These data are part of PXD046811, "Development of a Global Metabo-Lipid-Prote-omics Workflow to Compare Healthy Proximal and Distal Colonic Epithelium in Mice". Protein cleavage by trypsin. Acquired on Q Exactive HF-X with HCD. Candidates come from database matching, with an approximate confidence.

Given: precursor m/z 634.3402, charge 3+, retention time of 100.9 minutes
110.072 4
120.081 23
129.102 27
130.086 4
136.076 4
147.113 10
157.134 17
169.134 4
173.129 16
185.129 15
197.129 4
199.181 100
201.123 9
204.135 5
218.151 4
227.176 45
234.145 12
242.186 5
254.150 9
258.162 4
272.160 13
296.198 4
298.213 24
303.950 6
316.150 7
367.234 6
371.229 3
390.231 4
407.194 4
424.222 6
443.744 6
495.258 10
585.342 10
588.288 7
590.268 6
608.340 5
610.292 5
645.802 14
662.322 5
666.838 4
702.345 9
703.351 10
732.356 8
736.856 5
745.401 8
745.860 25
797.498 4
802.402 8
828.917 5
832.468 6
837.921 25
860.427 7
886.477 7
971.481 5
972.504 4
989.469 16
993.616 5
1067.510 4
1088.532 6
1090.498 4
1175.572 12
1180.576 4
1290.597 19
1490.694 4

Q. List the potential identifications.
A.
1) LIALSIDSVEDHLAW(kyn)SK, 0.90

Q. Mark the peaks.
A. y1 +K at 147.113 | y2 +S at 234.145 | y3 +W(kyn) at 424.222 | y4 +A at 495.258 | y5 +L at 608.340 | y6 +H at 745.401 | y7 +D at 860.427 | y8 +E at 989.469 | y9 +V at 1088.532 | y10 +S at 1175.572 | y10 2+ at 588.288 | y11 +D at 1290.597 | y11 2+ at 645.802 | y12 2+ +I at 702.345 | y13 2+ +S at 745.860 | y14 2+ +L at 802.402 | y15 2+ +A at 837.921 | b2 +LI at 227.176 | b3 +A at 298.213 | y1-H2O at 129.102 | y1-NH3 at 130.086 | y3-NH3 at 407.194 | y13-H2O 2+ at 736.856 | y15-H2O 2+ at 828.917 | a2 at 199.181 | int IA-CO at 157.134 | int LS-CO at 173.129 | int IA at 185.129 | int LS at 201.123 | int ALS-H2O at 254.150 | int ALS at 272.160 | int SID at 316.150 | imm(H) at 110.072

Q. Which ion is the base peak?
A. That's a2 at m/z 199.181, in other words the first 2 residues (LI), charge 1+, minus CO.

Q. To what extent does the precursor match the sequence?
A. That is an error of +2.4 ppm, since the calculated m/z is 634.3387.